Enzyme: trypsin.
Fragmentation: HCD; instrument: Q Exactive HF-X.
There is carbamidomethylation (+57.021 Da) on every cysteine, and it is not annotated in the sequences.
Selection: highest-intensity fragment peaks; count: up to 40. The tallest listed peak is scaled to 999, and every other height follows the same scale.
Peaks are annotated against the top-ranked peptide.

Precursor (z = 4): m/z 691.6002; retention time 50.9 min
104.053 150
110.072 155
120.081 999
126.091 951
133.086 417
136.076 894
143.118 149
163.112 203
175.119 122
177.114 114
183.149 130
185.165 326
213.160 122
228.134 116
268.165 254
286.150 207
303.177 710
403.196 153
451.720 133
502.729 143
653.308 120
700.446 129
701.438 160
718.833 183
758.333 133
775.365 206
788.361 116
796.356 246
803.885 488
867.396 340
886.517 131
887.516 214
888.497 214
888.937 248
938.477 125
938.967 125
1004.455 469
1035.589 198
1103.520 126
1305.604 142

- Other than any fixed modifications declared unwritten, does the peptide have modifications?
  Yes. On the peptide: acetylation on K10.

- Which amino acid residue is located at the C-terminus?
  R = arginine.

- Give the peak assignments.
  175.119 → y1
303.177 → y2
796.356 → y6
867.396 → y7
1004.455 → y8
502.729 → y8^2+
1103.520 → y9
1305.604 → y11
653.308 → y11^2+
718.833 → y12^2+
803.885 → y14^2+
888.937 → y15^2+
938.477 → y16^2+
213.160 → b2
775.365 → b7
286.150 → y2-NH3
758.333 → b7-NH3
185.165 → a2
228.134 → internal K[+42.0106]G
104.053 → imm(M)
110.072 → imm(H)
120.081 → imm(F)
126.091 → imm(K(ac)-NH3)
136.076 → imm(Y)
143.118 → imm(K(ac))

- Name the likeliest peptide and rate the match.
  #1 VLDENFGIVK[+42.0106]GLMTTVHAYTNDQR, probability 99%

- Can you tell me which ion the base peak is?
  Ion: imm(F). m/z: 120.081. Corresponds to the immonium ion of phenylalanine.